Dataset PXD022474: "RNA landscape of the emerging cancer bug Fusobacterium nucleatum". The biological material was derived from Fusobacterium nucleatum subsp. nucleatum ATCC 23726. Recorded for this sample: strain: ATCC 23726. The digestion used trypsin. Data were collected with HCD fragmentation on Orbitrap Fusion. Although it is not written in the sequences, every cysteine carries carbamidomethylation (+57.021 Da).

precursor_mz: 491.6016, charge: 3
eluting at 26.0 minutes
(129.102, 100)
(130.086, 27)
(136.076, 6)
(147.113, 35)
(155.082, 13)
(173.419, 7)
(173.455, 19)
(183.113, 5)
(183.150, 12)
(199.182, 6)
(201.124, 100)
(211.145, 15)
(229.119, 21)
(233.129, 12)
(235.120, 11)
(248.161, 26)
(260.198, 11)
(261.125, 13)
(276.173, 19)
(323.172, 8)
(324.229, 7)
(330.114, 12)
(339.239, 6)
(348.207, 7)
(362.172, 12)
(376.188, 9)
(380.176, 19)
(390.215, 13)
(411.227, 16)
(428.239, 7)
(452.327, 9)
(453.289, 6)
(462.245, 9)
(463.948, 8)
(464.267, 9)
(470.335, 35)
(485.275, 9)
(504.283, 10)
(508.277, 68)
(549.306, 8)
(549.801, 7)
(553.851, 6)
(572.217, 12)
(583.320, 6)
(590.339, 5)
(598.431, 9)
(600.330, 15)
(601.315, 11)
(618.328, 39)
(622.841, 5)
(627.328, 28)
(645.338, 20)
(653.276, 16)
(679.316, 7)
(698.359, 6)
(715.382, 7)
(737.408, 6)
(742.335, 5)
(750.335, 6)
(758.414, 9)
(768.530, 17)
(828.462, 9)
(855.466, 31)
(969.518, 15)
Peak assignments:
mz,ion
147.113,y1 +K
248.161,y2 +T
411.227,y3 +Y
508.277,y4 +P
645.338,y5 +H
323.172,y5^2
758.414,y6 +I
855.466,y7 +P
428.239,y7^2
969.518,y8 +N
549.306,y9^2 +K
622.841,y10^2 +F
229.119,b2 +DL
376.188,b3 +F
504.283,b4 +K
618.328,b5 +N
715.382,b6 +P
828.462,b7 +I
129.102,y1-H2O
130.086,y1-NH3
627.328,y5-H2O
698.359,b6-NH3
201.124,a2
183.150,int(PI-CO)
211.145,int(PI)
233.129,int(PY-CO)
235.120,int(HP)
261.125,int(PY)
276.173,int(FK)
348.207,int(PIH)
362.172,int(PYT)
390.215,int(FKN)
462.245,int(NPIH)
136.076,Y immonium
Call: DLFKNPIHPYTK
Confidence: very strong, 99%
Could also be: none found
Modified residues: none
Elemental formula: C70H105N17O18
Monoisotopic mass: 1471.7823 Da
Precursor mass error: +0.4 ppm
Matched intensity: 70%
Bonds covered: 10 of 11
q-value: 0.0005
Protein match: ABC transporter, ATP-binding protein (oppF4, D5RBU9)
Location: 236-247
Organism: Fusobacterium nucleatum
Order not shown by the fragments: D1-L2